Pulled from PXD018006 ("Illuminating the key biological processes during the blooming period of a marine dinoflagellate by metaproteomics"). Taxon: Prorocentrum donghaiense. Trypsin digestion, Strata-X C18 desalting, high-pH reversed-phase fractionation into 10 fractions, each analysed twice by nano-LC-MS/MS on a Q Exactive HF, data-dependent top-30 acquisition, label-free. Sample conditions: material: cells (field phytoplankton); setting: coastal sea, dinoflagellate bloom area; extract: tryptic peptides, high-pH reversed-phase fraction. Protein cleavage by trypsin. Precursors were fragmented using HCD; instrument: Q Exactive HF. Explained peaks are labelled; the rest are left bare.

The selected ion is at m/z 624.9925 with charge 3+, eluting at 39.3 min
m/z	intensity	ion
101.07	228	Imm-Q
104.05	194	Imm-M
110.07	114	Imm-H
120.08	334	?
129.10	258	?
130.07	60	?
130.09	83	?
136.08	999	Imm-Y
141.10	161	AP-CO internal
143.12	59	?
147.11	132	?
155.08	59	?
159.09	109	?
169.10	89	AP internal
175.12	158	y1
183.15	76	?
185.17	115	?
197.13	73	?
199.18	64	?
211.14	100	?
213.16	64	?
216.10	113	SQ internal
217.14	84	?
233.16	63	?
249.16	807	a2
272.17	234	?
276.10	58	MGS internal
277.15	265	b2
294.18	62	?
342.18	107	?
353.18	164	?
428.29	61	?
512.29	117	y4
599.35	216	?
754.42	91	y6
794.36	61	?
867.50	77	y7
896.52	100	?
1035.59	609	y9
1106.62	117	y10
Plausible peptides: {"YLMGSSQAPALELHLSR": "90%"}
Chemical formula: C82H133N23O25S; Error: -0.4 ppm; Backbone bonds with an ion: 7 of 16; Order not shown by the fragments: Y1-L2, M3-Q7, P9-A10, E12-L13, H14-S16